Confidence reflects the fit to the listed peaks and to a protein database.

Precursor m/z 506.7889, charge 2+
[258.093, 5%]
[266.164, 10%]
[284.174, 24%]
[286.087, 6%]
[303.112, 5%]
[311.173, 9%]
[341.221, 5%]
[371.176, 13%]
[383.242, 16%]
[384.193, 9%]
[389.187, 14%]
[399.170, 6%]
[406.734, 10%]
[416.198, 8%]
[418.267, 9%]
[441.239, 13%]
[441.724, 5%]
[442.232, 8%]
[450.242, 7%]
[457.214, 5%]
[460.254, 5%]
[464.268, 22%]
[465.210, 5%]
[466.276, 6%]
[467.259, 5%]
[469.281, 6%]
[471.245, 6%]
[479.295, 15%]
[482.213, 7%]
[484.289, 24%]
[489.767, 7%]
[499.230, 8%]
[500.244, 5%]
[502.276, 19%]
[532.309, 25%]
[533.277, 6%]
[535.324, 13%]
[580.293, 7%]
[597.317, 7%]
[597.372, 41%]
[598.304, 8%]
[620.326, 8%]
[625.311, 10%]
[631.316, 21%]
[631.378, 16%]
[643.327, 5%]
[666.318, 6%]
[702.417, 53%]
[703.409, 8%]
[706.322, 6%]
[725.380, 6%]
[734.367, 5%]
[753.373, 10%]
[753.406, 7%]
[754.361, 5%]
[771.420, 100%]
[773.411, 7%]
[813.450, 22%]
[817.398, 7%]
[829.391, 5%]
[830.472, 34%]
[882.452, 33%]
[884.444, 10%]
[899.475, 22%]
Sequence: IQC[+71.0371]LTVHK, probability 0.99
Formula: C44H77N13O12S
Theoretical neutral mass: 1011.5535 Da
Backbone bonds with an ion: 6 of 7
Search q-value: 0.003
Source protein: WD repeat-containing protein 1 (WDR1, O75083)
Residues: 323-330
Protein's organism: Homo sapiens
Specificity: one end was not made by the enzyme
Assignments: 284.174 is y2, 383.242 is y3, 484.289 is y4, 597.372 is y5, 771.420 is y6, 899.475 is y7, 450.242 is y7(2+), 416.198 is b3, 266.164 is y2-18, 466.276 is y4-18, 467.259 is y4-17, 753.406 is y6-18, 882.452 is y7-17, 441.239 is y7-18(2+), 399.170 is b3-17, 371.176 is internal-C[+71.0371]LT-18, 389.187 is internal-C[+71.0371]LT

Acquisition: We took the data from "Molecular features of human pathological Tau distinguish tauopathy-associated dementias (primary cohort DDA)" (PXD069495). The sample material stems from Homo sapiens. Pathological Tau was isolated from post-mortem brains of people with different tauopathies (Alzheimer disease, familial AD, chronic traumatic encephalopathy, corticobasal degeneration, Pick's disease, progressive supranuclear palsy, dementia with Lewy bodies) and healthy controls to map disease-specific post-translational modifications. This subset holds data-dependent acquisition runs of sarkosyl-insoluble Tau fractions from Alzheimer disease and chronic traumatic encephalopathy cases. Recorded for this sample: material: cerebral cortex; clinical group: Alzheimer disease; extract: sarkosyl-insoluble fraction. The digestion used trypsin. The instrument in this experiment was timsTOF Pro.